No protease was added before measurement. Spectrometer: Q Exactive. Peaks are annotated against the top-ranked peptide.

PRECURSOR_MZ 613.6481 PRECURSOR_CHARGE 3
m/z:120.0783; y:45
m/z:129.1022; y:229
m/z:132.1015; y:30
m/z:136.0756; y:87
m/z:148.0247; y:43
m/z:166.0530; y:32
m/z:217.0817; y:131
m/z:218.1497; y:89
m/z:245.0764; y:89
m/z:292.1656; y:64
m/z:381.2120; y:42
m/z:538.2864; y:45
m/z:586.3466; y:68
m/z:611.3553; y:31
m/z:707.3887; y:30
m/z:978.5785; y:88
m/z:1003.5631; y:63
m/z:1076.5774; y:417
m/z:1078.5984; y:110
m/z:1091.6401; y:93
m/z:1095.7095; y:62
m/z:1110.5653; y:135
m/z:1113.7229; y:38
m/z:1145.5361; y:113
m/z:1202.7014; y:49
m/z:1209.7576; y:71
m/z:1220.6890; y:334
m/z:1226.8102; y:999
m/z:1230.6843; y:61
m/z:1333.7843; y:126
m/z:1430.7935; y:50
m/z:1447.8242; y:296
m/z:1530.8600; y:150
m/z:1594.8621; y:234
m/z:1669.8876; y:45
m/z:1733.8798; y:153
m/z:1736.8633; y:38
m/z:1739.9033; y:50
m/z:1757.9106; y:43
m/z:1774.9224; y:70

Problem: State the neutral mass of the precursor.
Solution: That works out to 1837.922 Da: (m/z − 1.00728) × 3.

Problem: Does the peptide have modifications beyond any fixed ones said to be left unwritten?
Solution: Yes, modified as follows: oxidation on M3.

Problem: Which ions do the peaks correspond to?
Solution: 1220.6890 y(10); 1447.8242 y(12); 1594.8621 y(13); 1530.8600 y(13)-CH4SO; 217.0817 a(2); 1333.7843 y(11); 218.1497 y(2); 245.0764 b(2); 978.5785 y(8); 136.0756 immonium Y; 1430.7935 y(12)-NH3; 381.2120 y(3)

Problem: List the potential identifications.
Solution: DEM(ox)NIEIIRNTLYKA
P(correct): 0.99
Other candidates: none

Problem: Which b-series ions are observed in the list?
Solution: b2.

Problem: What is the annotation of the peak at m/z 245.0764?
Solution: The peak at m/z 245.0764 is b(2): the first 2 residues (DE), charge 1+.

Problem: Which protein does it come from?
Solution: V-type proton ATPase subunit d 1 (ATP6V0D1, P61421), residues 174 to 188.